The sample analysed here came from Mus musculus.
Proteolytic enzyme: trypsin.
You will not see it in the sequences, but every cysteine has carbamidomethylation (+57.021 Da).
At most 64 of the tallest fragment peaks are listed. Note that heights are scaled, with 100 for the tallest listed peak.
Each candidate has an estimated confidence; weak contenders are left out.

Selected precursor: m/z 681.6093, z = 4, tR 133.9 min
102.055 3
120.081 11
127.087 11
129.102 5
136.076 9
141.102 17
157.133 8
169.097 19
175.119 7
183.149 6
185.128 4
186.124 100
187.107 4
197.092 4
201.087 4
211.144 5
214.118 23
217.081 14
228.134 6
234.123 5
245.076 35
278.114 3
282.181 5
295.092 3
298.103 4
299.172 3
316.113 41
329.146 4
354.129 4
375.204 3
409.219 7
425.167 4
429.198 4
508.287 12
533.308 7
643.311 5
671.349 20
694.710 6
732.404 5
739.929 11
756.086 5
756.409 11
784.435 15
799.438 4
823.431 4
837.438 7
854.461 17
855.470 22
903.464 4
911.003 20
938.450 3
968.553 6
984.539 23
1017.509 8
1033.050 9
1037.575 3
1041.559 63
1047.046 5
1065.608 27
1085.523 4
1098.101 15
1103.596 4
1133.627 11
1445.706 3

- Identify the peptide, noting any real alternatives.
  NVDEAINFINDREKPLALYVFSR (prob. 0.99)

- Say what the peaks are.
  186.124: a2, 1041.559: y17++, 316.113: internal DEA, 245.076: internal DE, 1065.608: y9, 984.539: y16++, 214.118: b2, 855.470: y7, 671.349: y5, 911.003: y15++, 854.461: y14++, 1098.101: y18++, 784.435: y6, 217.081: internal DE-CO, 508.287: y4, 739.929: y12++, 120.081: immonium F, 1133.627: y19++, 1033.050: y17-NH3++, 136.076: immonium Y, 157.133: internal AI-CO, 409.219: y3, 533.308: y9++, 175.119: y1, 837.438: y21+++, 968.553: y8, 183.149: internal PL-CO, 694.710: y17+++, 228.134: internal IN, 756.086: y19+++, 282.181: internal PLA, 732.404: y18+++, 211.144: internal PL, 201.087: internal EA, 329.146: b3, 185.128: internal AI, 429.198: internal DEAI, 298.103: internal DEA-H2O, 197.092: b2-NH3, 299.172: internal AIN, 102.055: immonium E, 375.204: internal INF

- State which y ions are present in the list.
  y1, y3, y4, y5, y6, y7, y8, y9, y12, y14, y15, y16, y17, y18, y19 and y21.

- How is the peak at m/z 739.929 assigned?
  m/z: 739.929 | Ion: y12++ | Description: the last 12 residues (REKPLALYVFSR), charge 2+

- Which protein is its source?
  Aldehyde dehydrogenase family 3 member A2 (Aldh3a2, P47740), residues 344 to 366; it is shared, with other genes numbering 2.